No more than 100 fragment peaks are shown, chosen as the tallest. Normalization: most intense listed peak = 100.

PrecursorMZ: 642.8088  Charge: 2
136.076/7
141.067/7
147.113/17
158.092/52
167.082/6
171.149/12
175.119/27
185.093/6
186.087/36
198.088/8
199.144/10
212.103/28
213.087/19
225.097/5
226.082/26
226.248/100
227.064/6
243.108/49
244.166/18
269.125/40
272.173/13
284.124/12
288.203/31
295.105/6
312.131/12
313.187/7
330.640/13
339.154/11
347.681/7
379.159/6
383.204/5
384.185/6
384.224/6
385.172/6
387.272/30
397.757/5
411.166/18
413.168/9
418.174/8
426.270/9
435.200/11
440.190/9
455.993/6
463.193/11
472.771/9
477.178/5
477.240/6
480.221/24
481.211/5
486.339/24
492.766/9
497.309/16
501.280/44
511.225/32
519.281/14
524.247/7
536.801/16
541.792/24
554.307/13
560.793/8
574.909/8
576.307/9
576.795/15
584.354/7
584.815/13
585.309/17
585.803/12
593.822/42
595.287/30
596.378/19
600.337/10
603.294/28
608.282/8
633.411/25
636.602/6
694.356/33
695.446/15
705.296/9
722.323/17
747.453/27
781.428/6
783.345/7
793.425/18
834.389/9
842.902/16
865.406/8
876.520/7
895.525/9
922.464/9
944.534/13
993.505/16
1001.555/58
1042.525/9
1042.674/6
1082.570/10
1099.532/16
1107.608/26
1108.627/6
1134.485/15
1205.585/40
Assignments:
y_1 175.119
y_2 288.203
y_3 387.272
y_4 486.339
y_5 633.411
y_6 747.453
y_9 1099.532
b_2 186.087
b_3 243.108
y_8-H3PO4 944.534
y_8-H3PO4++ 472.771
y_9-H3PO4 1001.555
y_9-H3PO4++ 501.280
y_10-H3PO4++ 536.801
b_3-H2O 225.097
b_3-NH3 226.082
b_4-H3PO4 312.131
b_5-H3PO4 440.190
a_2 158.092
prec-H3PO4++ 593.822
Candidates, best first: {"NAGS(+79.97)QNFVVLR": "confident"}
Modified residues: phosphorylation on S4 | Theoretical neutral mass: 1283.6024 Da | Bond coverage: 8 of 10 | Observed mass: 1283.603 Da | Residues whose order the peaks leave open: N1-A2, S4-Q5

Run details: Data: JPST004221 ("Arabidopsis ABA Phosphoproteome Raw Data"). The biological source of the sample is Arabidopsis thaliana. The sample: strain: Col-0; genotype: wild type; material: shoot; treatment: abscisic acid (ABA); dose: 50 µM; time: 90 min; extract: phosphopeptide enrichment (HAMMOC). The protease here was trypsin. Data were collected with HCD fragmentation on Q Exactive.